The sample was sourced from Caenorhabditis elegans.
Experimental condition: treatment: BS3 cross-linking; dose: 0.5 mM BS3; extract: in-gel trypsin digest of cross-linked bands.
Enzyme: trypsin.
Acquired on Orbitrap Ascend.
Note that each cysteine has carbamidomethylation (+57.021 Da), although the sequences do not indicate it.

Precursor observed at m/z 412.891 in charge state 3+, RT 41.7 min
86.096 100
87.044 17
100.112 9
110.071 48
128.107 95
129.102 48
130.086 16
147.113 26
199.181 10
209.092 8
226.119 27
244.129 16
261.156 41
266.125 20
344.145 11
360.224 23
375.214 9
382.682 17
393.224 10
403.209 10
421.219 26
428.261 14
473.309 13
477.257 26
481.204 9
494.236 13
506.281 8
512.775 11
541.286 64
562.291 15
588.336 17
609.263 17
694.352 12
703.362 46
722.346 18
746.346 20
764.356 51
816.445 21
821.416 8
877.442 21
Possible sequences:
1. (+42.01)-IGAHIDDIVNK - 0.85
Elemental formula: C54H89N15O18; Explained intensity: 81%; Bonds covered: 10 of 10; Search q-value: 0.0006; Source protein: Condensin complex subunit dpy-26 (dpy-26, G5EGE9); Location: 54-64; Protein's organism: Caenorhabditis elegans; Observed mass: 1235.651 Da; Stretches of unproven order: none
Peak identities: {"86.096": "Imm-L/I", "110.071": "Imm-H", "128.107": "a1", "129.102": "y1-18", "130.086": "y1-17", "147.113": "y1", "244.129": "y2-17", "261.156": "y2", "266.125": "internal-GAH", "344.145": "internal-IDD", "360.224": "y3", "382.682": "b7(2+)", "393.224": "a4", "403.209": "b4-18", "421.219": "b4", "473.309": "y4", "477.257": "y8(2+)", "481.204": "internal-HIDD", "512.775": "y9(2+)", "541.286": "y10(2+)", "588.336": "y5", "703.362": "y6", "746.346": "b7-18", "764.356": "b7", "816.445": "y7", "877.442": "b8"}